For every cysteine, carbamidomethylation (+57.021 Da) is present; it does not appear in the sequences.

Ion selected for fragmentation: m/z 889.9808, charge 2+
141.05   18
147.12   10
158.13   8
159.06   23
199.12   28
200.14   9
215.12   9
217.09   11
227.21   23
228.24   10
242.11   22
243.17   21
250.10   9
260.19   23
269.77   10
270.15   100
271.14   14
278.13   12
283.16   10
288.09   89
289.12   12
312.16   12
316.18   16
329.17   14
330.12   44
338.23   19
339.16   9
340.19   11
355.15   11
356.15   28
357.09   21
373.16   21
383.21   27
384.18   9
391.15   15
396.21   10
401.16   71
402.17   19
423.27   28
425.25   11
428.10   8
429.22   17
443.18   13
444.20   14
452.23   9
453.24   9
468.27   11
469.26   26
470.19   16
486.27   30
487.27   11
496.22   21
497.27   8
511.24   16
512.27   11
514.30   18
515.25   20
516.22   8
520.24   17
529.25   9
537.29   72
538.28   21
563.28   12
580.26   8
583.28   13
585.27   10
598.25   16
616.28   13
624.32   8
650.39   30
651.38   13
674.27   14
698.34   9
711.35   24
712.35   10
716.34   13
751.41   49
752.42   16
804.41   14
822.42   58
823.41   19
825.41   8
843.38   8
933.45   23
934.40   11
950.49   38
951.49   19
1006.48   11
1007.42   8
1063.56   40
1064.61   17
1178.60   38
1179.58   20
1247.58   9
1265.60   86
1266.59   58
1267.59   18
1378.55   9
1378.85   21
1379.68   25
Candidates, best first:
1. ASELLSDIQATINYLK - 99%
Mods: none | Theoretical neutral mass: 1777.9462 Da | Mass error: +0.5 ppm | Bond coverage: 14 of 15 | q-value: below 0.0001 | Source protein: Carboxymethylenebutenolidase (Tery_2503, Q111W4) | Protein's organism: Trichodesmium erythraeum | Residues whose order the peaks leave open: A1-S2
Assignments: 141.05 b(2)-H2O; 147.12 y(1); 159.06 b(2); 260.19 y(2); 270.15 b(3)-H2O; 288.09 b(3); 373.16 a(4); 383.21 b(4)-H2O; 384.18 b(4)-H2O iso1; 401.16 b(4); 402.17 b(4) iso1; 423.27 y(3); 486.27 a(5); 496.22 b(5)-H2O; 497.27 b(5)-H2O iso1; 514.30 b(5); 520.24 y(4)-NH3; 537.29 y(4); 538.28 y(4) iso1; 583.28 b(6)-H2O; 624.32 y(11)-H2O^2; 650.39 y(5); 651.38 y(5) iso1; 698.34 b(7)-H2O; 716.34 b(7); 751.41 y(6); 752.42 y(6) iso1; 804.41 y(7)-H2O; 822.42 y(7); 823.41 y(7) iso1; 933.45 y(8)-NH3; 934.40 y(8)-NH3 iso1; 950.49 y(8); 951.49 y(8) iso1; 1063.56 y(9); 1064.61 y(9) iso1; 1178.60 y(10); 1179.58 y(10) iso1; 1265.60 y(11); 1266.59 y(11) iso1; 1378.85 y(12)

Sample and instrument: Sample origin: Trichodesmium erythraeum IMS101. The sample: strain: IMS101. Enzyme: trypsin. Measured on Orbitrap Fusion. The fragment scans are low resolution (about ±0.5 m/z).